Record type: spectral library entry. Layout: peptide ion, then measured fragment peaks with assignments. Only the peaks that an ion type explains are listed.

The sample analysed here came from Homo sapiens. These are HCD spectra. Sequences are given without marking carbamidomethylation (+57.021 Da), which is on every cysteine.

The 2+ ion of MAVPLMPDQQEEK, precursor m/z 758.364
(129.103 1) <y(1)-H2O>
(130.087 1) <y(1)-NH3>
(147.114 2) <y(1)>
(169.135 1) <int VP-CO>
(175.090 33) <a(2)>
(183.150 49) <int PL-CO>
(197.129 2) <int VP>
(203.085 57) <b(2)>
(211.144 71) <int PL>
(258.145 2) <y(2)-H2O>
(276.154 2) <y(2)>
(302.154 17) <b(3)>
(341.146 6) <int PDQ>
(342.185 17) <int PLM>
(387.188 1) <y(3)-H2O>
(405.201 4) <y(3)>
(437.200 7) <y(7)++>
(469.206 6) <int PDQQ>
(502.724 5) <y(8)++>
(512.294 2) <b(5)>
(516.227 1) <y(4)-NH3>
(533.255 4) <y(4)>
(554.265 2) <int PLMPD>
(598.247 6) <int PDQQE>
(607.793 9) <y(10)++>
(643.304 6) <y(5)-H2O>
(644.289 9) <y(5)-NH3>
(661.317 17) <y(5)>
(727.291 4) <int PDQQEE>
(776.347 5) <y(6)>
(855.392 2) <y(7)-H2O>
(873.396 100) <y(7)>
(986.414 1) <y(8)-H2O>
(1004.437 40) <y(8)>
(1117.517 9) <y(9)>
(1214.576 24) <y(10)>
ID confidence: 99%

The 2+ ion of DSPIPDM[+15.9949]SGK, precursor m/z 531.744
(129.103 3) <y(1)-H2O>
(147.114 1) <y(1)>
(175.073 9) <a(2)>
(183.151 36) <int PI-CO>
(203.067 5) <b(2)>
(211.146 17) <int PI>
(282.110 22) <b(3)-H2O>
(300.121 8) <b(3)>
(325.647 5) <y(6)++>
(360.124 2) <int PDM[+15.9949]>
(374.205 3) <y(4)-CH4SO>
(385.213 3) <a(4)>
(413.205 2) <b(4)>
(430.716 7) <y(8)++>
(438.202 4) <y(4)>
(447.157 2) <int PDM[+15.9949]S>
(586.288 23) <y(6)-CH4SO>
(632.275 2) <y(6)-H2O>
(650.286 100) <y(6)>
(763.374 5) <y(7)>
(796.426 2) <y(8)-CH4SO>
(860.426 9) <y(8)>
ID confidence: 99%

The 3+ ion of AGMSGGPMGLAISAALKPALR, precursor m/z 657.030
(129.067 9) <b(2)>
(175.119 30) <y(1)>
(260.107 10) <b(3)>
(276.101 10) <int GMS>
(329.130 7) <b(4)-H2O>
(456.295 72) <y(4)>
(463.797 9) <y(9)++>
(555.851 26) <y(11)++>
(584.389 28) <y(5)>
(640.908 57) <y(13)++>
(697.472 20) <y(6)>
(706.424 25) <y(14)++>
(754.955 83) <y(15)++>
(768.506 32) <y(7)>
(783.468 36) <y(16)++>
(811.975 68) <y(17)++>
(839.546 23) <y(8)>
(846.474 17) <y(18)-H2O++>
(855.492 97) <y(18)++>
(926.585 100) <y(9)>
(1039.681 41) <y(10)>
(1110.705 51) <y(11)>
(1280.809 20) <y(13)>
ID confidence: 99%

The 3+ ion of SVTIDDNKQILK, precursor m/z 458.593
(129.103 9) <y(1)-H2O>
(130.087 8) <y(1)-NH3>
(147.113 11) <y(1)>
(159.113 100) <a(2)>
(187.108 15) <b(2)>
(187.144 56) <y(3)++>
(197.129 2) <int TI-H2O>
(215.139 8) <int TI>
(242.150 1) <int QI>
(242.187 2) <y(2)-H2O>
(260.197 8) <y(2)>
(288.156 2) <b(3)>
(330.167 2) <int TID>
(355.234 3) <int QIL>
(363.729 2) <y(6)-NH3++>
(372.244 4) <y(6)++>
(373.282 2) <y(3)>
(429.757 2) <y(7)++>
(473.199 2) <int DDNK>
(483.330 3) <y(4)-H2O>
(484.315 3) <y(4)-NH3>
(487.271 8) <y(8)++>
(501.339 4) <y(4)>
(543.813 3) <y(9)++>
(594.336 11) <y(10)++>
(629.435 2) <y(5)>
(743.478 5) <y(6)>
(858.507 6) <y(7)>
(955.523 3) <y(8)-H2O>
(956.504 3) <y(8)-NH3>
(973.534 24) <y(8)>
ID confidence: 99%